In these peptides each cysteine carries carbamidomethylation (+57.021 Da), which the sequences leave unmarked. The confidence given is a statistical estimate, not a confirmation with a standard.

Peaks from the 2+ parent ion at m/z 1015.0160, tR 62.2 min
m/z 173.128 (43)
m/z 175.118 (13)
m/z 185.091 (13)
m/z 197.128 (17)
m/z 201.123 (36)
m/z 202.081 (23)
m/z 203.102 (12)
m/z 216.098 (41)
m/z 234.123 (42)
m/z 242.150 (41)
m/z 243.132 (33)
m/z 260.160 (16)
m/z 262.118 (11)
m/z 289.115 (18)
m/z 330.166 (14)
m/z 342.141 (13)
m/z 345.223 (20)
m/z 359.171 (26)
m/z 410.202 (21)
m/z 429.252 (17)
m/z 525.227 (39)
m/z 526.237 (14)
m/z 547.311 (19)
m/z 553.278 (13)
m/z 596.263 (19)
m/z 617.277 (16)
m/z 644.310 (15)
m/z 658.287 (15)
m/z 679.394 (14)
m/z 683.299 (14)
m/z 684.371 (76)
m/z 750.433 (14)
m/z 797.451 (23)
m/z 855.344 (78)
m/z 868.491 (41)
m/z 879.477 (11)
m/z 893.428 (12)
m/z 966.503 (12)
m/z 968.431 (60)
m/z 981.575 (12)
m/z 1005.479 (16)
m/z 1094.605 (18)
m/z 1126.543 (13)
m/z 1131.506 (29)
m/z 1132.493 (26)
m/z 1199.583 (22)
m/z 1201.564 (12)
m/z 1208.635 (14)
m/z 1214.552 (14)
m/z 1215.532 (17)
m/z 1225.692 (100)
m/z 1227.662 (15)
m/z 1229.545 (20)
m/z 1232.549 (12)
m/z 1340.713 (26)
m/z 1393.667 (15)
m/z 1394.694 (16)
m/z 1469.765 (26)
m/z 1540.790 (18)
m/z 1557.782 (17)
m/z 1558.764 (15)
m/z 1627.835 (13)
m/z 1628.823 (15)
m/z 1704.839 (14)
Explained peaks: 173.128: a2; 201.123: b2; 260.160: a3; 289.115: internal SNS; 429.252: internal PFIA; 547.311: y5; 679.394: internal PFIAIH; 684.371: y6; 797.451: y7; 868.491: y8; 981.575: y9; 1214.552: b12-H2O; 1225.692: y11; 1340.713: y12; 1469.765: y13; 1540.790: y14; 1627.835: y15
Top hit: SISNSAEDPFIAIHAESKL
Confidence: 99%
Close rivals: none found
Formula: C89H141N23O31 | Monoisotopic mass: 2028.0164 Da | Explained intensity: 34% | Cleavages seen: 11 of 18 | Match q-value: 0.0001 | Cleavage: one end was not made by the enzyme | Order not fixed by the main ion series: S1-I2, S3-N4, P9-F10, A15-L19

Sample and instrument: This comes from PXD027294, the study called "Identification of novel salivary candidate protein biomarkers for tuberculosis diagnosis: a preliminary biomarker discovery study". The specimen is from Homo sapiens. Recorded for this sample: material: saliva. Cleavage enzyme: trypsin. Fragmentation by HCD; spectra measured on Q Exactive.